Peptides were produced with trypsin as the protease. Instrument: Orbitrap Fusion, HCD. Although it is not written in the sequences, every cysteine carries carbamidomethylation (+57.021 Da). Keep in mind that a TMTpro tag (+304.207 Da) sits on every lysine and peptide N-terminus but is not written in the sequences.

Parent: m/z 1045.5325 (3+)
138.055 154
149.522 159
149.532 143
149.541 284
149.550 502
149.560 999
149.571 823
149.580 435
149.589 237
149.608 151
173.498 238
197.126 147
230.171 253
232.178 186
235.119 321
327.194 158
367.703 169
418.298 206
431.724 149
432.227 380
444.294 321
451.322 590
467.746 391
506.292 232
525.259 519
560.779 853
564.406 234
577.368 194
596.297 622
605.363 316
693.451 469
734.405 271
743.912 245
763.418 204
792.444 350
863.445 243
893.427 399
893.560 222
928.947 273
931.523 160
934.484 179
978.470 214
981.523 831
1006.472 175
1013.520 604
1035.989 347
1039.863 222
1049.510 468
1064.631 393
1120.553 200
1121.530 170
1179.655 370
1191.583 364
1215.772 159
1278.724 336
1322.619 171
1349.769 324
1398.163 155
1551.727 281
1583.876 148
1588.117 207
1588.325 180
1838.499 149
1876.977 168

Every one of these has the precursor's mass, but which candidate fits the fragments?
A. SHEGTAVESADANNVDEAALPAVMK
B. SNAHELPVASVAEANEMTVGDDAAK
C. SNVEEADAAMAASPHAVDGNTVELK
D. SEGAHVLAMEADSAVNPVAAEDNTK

Option C.

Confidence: 99%
What each peak is:
451.322,y(1) +K
564.406,y(2) +L
693.451,y(3) +E
893.560,y(5) +TV
1064.631,y(7) +GN
1179.655,y(8) +D
1278.724,y(9) +V
1349.769,y(10) +A
743.912,y(11)(2+) +H
1583.876,y(12) +P
792.444,y(12)(2+)
506.292,b(2) +SN
605.363,b(3) +V
734.405,b(4) +E
863.445,b(5) +E
934.484,b(6) +A
1049.510,b(7) +D
1120.553,b(8) +A
1191.583,b(9) +A
1322.619,b(10) +M
1551.727,b(13) +AAS
893.427,b(15)(2+) +PH
928.947,b(16)(2+) +A
978.470,b(17)(2+) +V
1035.989,b(18)(2+) +D
1121.530,b(20)(2+) +GN
577.368,a(3)
1039.863,p-NH3(3+)
235.119,int(PH)